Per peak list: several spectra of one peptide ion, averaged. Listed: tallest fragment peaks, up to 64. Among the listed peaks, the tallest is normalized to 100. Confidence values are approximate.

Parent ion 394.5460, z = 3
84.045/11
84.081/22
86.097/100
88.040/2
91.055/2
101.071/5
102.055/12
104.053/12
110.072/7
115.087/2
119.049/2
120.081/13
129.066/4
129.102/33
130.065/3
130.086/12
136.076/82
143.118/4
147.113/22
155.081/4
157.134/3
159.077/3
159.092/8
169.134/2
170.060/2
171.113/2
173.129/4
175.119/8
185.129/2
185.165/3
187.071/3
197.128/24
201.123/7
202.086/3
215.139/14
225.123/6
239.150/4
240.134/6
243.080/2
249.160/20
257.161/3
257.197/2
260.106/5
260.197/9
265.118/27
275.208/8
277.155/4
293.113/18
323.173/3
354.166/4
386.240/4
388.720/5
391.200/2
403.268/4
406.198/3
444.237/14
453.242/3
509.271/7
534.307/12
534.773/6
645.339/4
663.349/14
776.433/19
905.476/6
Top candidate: LYELEMQKK 99%
Modifications: none
Share of listed intensity explained: 75%
Backbone bonds with an ion: 8 of 8
Order not fixed by the main ion series: none
Peak annotations: y1 (147.113), y2 (275.208), y3 (403.268), y4 (534.307), y5 (663.349), y6 (776.433), y6++ (388.720), y7 (905.476), y7++ (453.242), y8++ (534.773), b2 (277.155), b3 (406.198), y1-H2O (129.102), y1-NH3 (130.086), y2-H2O (257.197), y3-NH3 (386.240), y5-H2O (645.339), y5-H2O++ (323.173), y7-H2O++ (444.237), a2 (249.160), internal QK (257.161), internal MQ (260.106), internal YE-CO (265.118), internal YE (293.113), immonium E-H2O (84.045), immonium K-NH3 (84.081), immonium L/I (86.097), immonium Q (101.071), immonium E (102.055), immonium M (104.053), immonium Y (136.076)

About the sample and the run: The sample was prepared from Escherichia coli. The data were collected using HCD fragmentation.